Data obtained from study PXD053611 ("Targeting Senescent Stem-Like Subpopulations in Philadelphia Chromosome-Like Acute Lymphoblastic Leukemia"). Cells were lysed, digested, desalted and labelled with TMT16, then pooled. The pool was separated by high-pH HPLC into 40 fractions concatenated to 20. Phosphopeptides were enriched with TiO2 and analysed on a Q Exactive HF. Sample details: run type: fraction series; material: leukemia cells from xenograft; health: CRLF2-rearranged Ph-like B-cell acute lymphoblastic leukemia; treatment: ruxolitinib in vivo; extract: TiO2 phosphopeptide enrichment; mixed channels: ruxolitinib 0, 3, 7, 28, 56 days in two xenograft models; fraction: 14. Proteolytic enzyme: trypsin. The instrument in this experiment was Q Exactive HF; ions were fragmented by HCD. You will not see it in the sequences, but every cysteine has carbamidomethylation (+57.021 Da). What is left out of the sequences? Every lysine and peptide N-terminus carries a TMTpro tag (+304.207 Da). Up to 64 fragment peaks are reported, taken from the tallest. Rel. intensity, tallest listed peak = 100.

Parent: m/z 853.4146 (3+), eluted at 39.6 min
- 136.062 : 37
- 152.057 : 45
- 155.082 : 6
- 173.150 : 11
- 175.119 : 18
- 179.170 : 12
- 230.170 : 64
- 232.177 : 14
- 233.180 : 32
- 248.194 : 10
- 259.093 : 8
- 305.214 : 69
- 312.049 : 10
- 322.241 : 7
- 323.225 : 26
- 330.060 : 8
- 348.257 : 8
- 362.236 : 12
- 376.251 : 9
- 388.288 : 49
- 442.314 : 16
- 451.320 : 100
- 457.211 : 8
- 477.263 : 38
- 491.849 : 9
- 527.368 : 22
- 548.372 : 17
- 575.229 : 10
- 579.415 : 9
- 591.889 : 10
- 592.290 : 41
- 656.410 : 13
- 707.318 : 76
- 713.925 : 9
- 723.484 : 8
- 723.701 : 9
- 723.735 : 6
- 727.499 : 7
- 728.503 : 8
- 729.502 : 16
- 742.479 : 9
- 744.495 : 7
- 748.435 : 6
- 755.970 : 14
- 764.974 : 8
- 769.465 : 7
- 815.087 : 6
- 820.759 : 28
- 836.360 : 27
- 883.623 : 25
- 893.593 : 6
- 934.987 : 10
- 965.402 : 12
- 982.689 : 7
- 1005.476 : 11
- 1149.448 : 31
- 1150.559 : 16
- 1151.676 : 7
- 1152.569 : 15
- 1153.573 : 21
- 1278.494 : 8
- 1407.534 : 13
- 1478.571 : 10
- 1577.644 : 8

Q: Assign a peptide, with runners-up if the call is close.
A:
1. GDDDEES(+79.97)DEEAVKK: high

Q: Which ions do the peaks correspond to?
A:
int(EE) 259.09
tag ion 305.21
b1 362.24
y2 2+ 442.31
y1 451.32
b2 477.26
y3 2+ 491.85
y4 2+ 527.37
y5 2+ 591.89
b3 592.29
y6 2+ 656.41
b4 707.32
y7 2+ 713.93
y8-H3PO4 2+ 748.44
precursor-H3PO4 3+ 820.76
b5 836.36
y2 883.62
y11-H3PO4 2+ 934.99
b6 965.40
y3 982.69
b13-H3PO4 2+ 1005.48
b8-H3PO4 1149.45
b9-H3PO4 1278.49
b10-H3PO4 1407.53
b11-H3PO4 1478.57
b12-H3PO4 1577.64

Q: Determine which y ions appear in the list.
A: y1, y2, y3, y4, y5, y6 and y7.

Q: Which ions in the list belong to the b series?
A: b1, b2, b3, b4, b5 and b6.

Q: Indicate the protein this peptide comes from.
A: U4/U6 small nuclear ribonucleoprotein Prp3 (Prpf3, Q922U1), residues 613 to 626.